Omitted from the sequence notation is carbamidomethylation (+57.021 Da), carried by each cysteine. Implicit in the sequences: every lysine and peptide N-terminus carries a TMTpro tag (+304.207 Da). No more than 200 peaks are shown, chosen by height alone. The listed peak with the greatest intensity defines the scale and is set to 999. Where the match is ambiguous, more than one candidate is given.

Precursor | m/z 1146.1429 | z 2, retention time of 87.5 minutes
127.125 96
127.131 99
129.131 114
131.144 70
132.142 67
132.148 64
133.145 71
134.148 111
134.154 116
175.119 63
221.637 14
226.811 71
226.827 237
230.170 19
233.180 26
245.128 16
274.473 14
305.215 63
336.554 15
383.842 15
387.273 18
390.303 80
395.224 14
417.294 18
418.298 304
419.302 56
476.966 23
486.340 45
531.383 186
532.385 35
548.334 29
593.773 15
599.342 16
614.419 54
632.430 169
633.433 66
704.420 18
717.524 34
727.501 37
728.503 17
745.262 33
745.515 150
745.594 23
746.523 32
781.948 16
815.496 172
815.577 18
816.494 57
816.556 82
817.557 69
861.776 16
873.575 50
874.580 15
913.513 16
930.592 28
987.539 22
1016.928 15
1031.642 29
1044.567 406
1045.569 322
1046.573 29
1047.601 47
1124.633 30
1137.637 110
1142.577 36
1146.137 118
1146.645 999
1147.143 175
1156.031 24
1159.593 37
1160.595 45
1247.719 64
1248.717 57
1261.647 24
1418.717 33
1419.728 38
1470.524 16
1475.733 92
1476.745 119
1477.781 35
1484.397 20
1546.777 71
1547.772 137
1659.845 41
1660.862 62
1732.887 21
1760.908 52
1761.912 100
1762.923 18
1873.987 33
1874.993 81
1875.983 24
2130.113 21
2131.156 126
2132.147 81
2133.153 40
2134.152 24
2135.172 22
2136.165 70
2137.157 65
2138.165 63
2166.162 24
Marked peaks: reporter ion = 127.125; reporter ion = 127.131; reporter ion = 129.131; reporter ion = 131.144; reporter ion = 132.142; reporter ion = 132.148; reporter ion = 133.145; reporter ion = 134.148; reporter ion = 134.154; y(1)+ = 175.119; tag ion = 305.215; y(3)+ = 387.273; a(1)+ = 390.303; b(1)+ = 418.298; b(1)+ M+1 = 419.302; y(4)+ = 486.340; b(2)+ = 531.383; b(2)+ M+1 = 532.385; b(3)-H2O+ = 614.419; b(3)+ = 632.430; b(3)+ M+1 = 633.433; a(4)+ = 717.524; b(4)-H2O+ = 727.501; b(4)-H2O+ M+1 = 728.503; b(4)+ = 745.515; b(4)+ M+1 = 746.523; y(7)+ = 815.496; y(7)+ M+1 = 816.494; b(5)+ = 816.556; b(5)+ M+1 = 817.557; b(6)+ = 873.575; b(6)+ M+1 = 874.580; b(7)+ = 930.592; y(9)+ = 987.539; b(8)+ = 1031.642; y(10)+ = 1044.567; y(10)+ M+1 = 1045.569; y(10)+ M+2 = 1046.573; parent-NH3++ = 1137.637; y(11)-NH3+ = 1142.577; parent++ = 1146.137; y(11)+ = 1159.593; y(11)+ M+1 = 1160.595; b(10)+ = 1247.719; b(10)+ M+1 = 1248.717; y(14)+ = 1418.717; y(14)+ M+1 = 1419.728; y(15)+ = 1475.733; y(15)+ M+1 = 1476.745; y(16)+ = 1546.777; y(17)+ = 1659.845; y(17)+ M+1 = 1660.862; y(18)+ = 1760.908; y(18)+ M+1 = 1761.912; y(18)+ M+2 = 1762.923; y(19)+ = 1873.987
Ranked matches: {"LLTLAGGTTN(deam)GGDLSEVLVR": "50%", "LITLAGGTTN(deam)GGDLSEVIVR": "50%"}
Observed mass: 2290.271 Da

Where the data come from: The sample was digested using trypsin. Mass spectrometer used: Orbitrap Fusion Lumos.